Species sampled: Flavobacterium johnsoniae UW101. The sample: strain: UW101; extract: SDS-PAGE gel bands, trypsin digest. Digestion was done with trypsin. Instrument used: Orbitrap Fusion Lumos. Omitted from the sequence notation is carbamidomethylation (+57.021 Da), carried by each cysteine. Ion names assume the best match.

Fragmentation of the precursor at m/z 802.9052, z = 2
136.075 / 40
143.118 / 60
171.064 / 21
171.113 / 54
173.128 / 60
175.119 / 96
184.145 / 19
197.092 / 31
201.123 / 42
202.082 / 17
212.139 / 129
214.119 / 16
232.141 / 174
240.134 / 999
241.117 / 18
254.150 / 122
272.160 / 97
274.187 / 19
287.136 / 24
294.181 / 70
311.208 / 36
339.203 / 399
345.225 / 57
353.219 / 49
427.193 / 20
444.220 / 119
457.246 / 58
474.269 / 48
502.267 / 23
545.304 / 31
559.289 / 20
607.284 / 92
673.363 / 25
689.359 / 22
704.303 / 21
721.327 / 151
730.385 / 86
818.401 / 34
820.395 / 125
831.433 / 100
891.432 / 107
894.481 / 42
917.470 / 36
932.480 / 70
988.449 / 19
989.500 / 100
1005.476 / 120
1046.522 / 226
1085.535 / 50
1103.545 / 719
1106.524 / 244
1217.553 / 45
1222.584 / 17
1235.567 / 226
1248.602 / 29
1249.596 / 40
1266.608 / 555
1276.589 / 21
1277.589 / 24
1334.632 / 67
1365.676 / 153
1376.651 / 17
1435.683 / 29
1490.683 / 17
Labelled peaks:
175.119	y1 +R
274.187	y2 +V
345.225	y3 +A
474.269	y4 +E
545.304	y5 +A
673.363	y6 +Q
730.385	y7 +G
831.433	y8 +T
932.480	y9 +T
989.500	y10 +G
1046.522	y11 +G
1103.545	y12 +G
1266.608	y13 +Y
1365.676	y14 +V
240.134	b2 +(+26.02)-VN
339.203	b3 +V
502.267	b4 +Y
559.289	b5 +G
457.246	y4-NH3
1085.535	y12-H2O
1248.602	y13-H2O
212.139	a2
311.208	a3
143.118	int(AV-CO)
171.113	int(AV)
214.119	int(NV)
287.136	int(TGQ)
136.075	imm. Y
1249.596	y13-H2O isotope
Rank 1: (+26.02)-VNVYGGGTTGQAEAVR
ID confidence: 90%
PTMs: an acetaldehyde adduct on the N-terminus
Calculated monoisotopic mass: 1603.7954 Da
Bond coverage: 14 of 15
Order taken from the database: V1-N2